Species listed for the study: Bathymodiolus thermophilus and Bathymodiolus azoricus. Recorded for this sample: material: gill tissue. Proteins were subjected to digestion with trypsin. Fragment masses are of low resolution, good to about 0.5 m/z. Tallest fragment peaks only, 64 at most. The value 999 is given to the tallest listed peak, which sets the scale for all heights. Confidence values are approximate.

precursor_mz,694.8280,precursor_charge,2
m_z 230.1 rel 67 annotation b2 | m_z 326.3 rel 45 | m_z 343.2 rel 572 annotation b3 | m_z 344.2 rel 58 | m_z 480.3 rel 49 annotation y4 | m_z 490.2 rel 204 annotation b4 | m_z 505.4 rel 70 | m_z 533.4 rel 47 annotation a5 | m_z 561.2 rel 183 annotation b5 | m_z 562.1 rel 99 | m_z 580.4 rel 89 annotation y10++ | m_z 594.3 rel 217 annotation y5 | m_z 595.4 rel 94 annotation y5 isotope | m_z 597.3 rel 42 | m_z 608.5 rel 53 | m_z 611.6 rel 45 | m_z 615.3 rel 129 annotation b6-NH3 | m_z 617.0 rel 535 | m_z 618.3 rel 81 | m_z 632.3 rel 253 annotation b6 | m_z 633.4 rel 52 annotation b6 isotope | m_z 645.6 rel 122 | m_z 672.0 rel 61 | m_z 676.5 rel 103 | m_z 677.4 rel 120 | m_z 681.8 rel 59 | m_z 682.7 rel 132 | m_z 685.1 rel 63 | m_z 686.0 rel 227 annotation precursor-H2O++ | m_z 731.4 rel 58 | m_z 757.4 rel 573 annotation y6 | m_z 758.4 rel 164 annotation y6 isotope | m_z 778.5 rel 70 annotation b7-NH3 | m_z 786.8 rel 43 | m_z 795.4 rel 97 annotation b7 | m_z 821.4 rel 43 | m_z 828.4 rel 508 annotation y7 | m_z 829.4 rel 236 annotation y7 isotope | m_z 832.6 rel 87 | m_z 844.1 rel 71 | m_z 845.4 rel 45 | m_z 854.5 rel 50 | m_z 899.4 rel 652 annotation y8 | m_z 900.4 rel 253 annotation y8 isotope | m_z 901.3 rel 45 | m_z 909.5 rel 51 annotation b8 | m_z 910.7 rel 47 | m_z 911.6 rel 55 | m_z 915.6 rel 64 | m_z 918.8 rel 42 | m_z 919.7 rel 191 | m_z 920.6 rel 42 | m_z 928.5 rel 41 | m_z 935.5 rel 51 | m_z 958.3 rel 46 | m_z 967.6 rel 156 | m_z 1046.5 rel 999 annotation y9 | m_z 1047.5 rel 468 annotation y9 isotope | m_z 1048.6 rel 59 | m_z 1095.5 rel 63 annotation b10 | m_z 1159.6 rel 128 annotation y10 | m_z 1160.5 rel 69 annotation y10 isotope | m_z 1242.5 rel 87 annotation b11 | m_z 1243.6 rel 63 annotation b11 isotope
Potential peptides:
- NDIFAAYNDAFK (99%)
Monoisotopic mass: 1387.6408 Da; Error: +0.4 ppm; Matched intensity: 70%